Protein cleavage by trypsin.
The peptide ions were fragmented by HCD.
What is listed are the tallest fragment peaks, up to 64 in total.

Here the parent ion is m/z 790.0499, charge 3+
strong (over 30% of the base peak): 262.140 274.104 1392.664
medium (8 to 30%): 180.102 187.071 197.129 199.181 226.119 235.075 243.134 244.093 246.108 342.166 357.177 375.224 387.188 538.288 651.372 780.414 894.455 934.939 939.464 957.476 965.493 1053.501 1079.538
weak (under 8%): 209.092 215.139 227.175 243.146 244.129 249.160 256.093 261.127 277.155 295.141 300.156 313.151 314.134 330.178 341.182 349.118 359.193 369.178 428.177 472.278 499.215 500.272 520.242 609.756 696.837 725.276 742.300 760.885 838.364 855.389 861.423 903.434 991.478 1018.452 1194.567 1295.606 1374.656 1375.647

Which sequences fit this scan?
SGELLM(+15.99)SNKPTDNANELYIDK, 99%

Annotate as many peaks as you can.
262.140 is y2 | 375.224 is y3 | 538.288 is y4 | 651.372 is y5 | 780.414 is y6 | 894.455 is y7 | 965.493 is y8 | 1079.538 is y9 | 1194.567 is y10 | 1295.606 is y11 | 1392.664 is y12 | 696.837 is y12²⁺ | 760.885 is y13²⁺ | 861.423 is y15²⁺ | 934.939 is y16²⁺ | 991.478 is y17²⁺ | 274.104 is b3 | 387.188 is b4 | 500.272 is b5 | 244.129 is y2-H2O | 1374.656 is y12-H2O | 1375.647 is y12-NH3 | 256.093 is b3-H2O | 369.178 is b4-H2O | 246.108 is a3 | 359.193 is a4 | 472.278 is a5 | 187.071 is GE internal | 199.181 is LL-CO internal | 215.139 is EL-CO internal | 227.175 is LL internal | 235.075 is M(+15.99)S internal | 243.134 is EL internal | 243.146 is NK internal | 244.093 is NE internal | 249.160 is LY-CO internal | 261.127 is LM(+15.99) internal | 277.155 is LY internal | 300.156 is GEL internal | 314.134 is PTD internal | 330.178 is SNK internal | 349.118 is M(+15.99)SN internal | 357.177 is NEL internal | 428.177 is PTDN internal | 499.215 is PTDNA internal | 520.242 is NELY internal

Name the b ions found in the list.
b3, b4 and b5.

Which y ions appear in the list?
y2, y3, y4, y5, y6, y7, y8, y9, y10, y11, y12, y13, y15, y16 and y17.

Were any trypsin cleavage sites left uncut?
Zero missed sites.

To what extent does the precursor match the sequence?
+0.6 ppm, based on a calculated m/z of 790.0494.